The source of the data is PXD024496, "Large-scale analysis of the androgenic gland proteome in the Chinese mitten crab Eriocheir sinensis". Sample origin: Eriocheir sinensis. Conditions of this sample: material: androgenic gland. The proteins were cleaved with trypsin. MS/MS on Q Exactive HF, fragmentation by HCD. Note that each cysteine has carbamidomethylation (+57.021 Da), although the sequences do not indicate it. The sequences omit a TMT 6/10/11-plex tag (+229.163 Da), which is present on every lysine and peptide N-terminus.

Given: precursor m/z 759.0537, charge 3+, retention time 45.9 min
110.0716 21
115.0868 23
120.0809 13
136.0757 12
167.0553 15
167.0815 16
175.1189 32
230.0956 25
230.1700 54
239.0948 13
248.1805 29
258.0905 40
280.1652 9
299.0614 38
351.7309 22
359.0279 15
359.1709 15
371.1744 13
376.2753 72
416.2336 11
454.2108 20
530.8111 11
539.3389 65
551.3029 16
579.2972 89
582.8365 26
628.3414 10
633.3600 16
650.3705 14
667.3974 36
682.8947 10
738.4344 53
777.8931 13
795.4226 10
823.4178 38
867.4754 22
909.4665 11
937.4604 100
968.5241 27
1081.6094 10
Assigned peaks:
y1 +K: 376.2753
y2 +Y: 539.3389
y3 +Q: 667.3974
y4 +A: 738.4344
y5 +E: 867.4754
y6 +T: 968.5241
y7 +L: 1081.6094
b2 +EG: 416.2336
b3 +Y: 579.2972
b5 +PF: 823.4178
b6 +N: 937.4604
y3-NH3: 650.3705
a3: 551.3029
a5: 795.4226
a6: 909.4665
internal PC-CO: 230.0956
internal PC: 258.0905
internal PFN: 359.1709
internal PCL: 371.1744
imm. F: 120.0809
imm. Y: 136.0757
cleaved tag: 230.1700
Possible identities:
1. EGYPFNPCLTEAQYK	0.99
Modifications: only the fixed ones
Elemental formula: C98[13C]8H157N21[15N]2O30S
Precursor error: -0.2 ppm
Explained intensity: 69%
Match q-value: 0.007
Specificity: one end was not made by the enzyme